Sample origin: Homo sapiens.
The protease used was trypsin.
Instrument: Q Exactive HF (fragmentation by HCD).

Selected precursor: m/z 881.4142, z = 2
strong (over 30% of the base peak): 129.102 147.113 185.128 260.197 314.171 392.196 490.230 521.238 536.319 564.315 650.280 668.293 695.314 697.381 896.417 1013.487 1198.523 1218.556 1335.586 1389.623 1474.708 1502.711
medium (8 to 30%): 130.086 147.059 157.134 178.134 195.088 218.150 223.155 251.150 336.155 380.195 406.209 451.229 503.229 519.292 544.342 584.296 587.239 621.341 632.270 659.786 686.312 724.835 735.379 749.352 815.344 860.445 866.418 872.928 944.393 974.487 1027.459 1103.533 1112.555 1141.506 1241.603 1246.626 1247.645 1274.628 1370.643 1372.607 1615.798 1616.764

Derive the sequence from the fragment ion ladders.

The 2+ precursor at m/z 881.4142 corresponds to a neutral mass of 1760.814 Da.

y series, C-terminal end first, starting from the mass of water plus a proton (19.018):
y1 147.113: +128.095 = K
y2 218.150: +71.037 = A
y ion 392.196: +174.046 = a mass that would fit S + S
y ion 521.238: +129.042 = E
y ion 650.280: +129.042 = E
y ion 749.352: +99.072 = V
y ion 896.417: +147.065 = F
y ion 1027.459: +131.042 = M
y ion 1141.506: +114.047 = N
y ion 1198.523: +57.017 = G
y ion 1335.586: +137.063 = H
The whole peptide (MH+) lies 426.24 above the last y ion, matching residues not identified by this step

b ladder (N-terminus first), start = proton (1.007):
b2 185.128: +184.121 = a gap that could be A + L/I
b3 314.171: +129.043 = E
b5 564.315: +250.144 = a gap that could be H + L/I
b6 621.341: +57.026 = G
b7 735.379: +114.038 = N
b8 866.418: +131.039 = M
b9 1013.487: +147.069 = F
b10 1112.555: +99.068 = V
b11 1241.603: +129.048 = E
b12 1370.643: +129.040 = E
Whole peptide (MH+, less water) minus the last b ion: 373.17 = residues not identified by this step

Between the cleavages of b 314.171 and y 1335.586, by the precursor mass: 113.07 = L/I

These steps get as far as <184.121>ELHGNMFVEE<174.046>AK, leaving the gaps open. Mass does not tell L from I, so L stands for either.

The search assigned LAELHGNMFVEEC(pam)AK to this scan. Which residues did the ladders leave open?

Gap 184.121 -> LA (184.121)
Gap 174.046 -> C(pam) (174.046)
The whole peptide comes to 1760.823 Da, against 1760.814 measured.

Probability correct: 90%
Peak identities: 129.102 is y1-H2O, 130.086 is y1-NH3, 147.113 is y1, 157.134 is a2, 185.128 is b2, 195.088 is int. HG, 218.150 is y2, 223.155 is int. LH-CO, 251.150 is int. LH, 314.171 is b3, 380.195 is int. ELH, 392.196 is y3, 451.229 is int. AELH, 503.229 is y4-H2O, 521.238 is y4, 536.319 is a5, 564.315 is b5, 621.341 is b6, 632.270 is y5-H2O, 650.280 is y5, 659.786 is y11-NH3++, 668.293 is y11++, 724.835 is y12++, 735.379 is b7, 749.352 is y6, 866.418 is b8, 896.417 is y7, 1013.487 is b9, 1027.459 is y8, 1112.555 is b10, 1141.506 is y9, 1198.523 is y10, 1241.603 is b11, 1335.586 is y11, 1370.643 is b12